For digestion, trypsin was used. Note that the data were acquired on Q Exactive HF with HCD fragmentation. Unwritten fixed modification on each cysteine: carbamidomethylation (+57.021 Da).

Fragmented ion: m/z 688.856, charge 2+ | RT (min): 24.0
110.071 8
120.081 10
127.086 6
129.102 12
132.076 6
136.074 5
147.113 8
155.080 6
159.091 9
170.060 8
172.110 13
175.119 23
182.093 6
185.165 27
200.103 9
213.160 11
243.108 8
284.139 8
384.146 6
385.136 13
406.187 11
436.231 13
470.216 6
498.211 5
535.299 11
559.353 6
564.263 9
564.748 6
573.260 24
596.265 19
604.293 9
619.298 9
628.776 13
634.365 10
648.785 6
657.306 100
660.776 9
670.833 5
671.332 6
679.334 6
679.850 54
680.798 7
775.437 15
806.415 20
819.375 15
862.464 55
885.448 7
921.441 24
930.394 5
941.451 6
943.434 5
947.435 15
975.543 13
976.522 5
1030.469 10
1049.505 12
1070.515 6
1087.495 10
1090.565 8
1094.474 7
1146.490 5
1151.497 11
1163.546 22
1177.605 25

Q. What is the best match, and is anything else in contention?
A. QASDISSETAVLR 0.99

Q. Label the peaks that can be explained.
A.
172.110 a2
175.119 y1
182.093 b2-H2O
200.103 b2
384.146 b4-H2O
385.136 b4-NH3
498.211 b5-NH3
559.353 y5
679.850 precursor-H2O++
775.437 y7
862.464 y8
975.543 y9
1090.565 y10
1177.605 y11

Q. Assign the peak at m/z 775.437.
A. It is y7 at m/z 775.437: the last 7 residues (SETAVLR), charge 1+.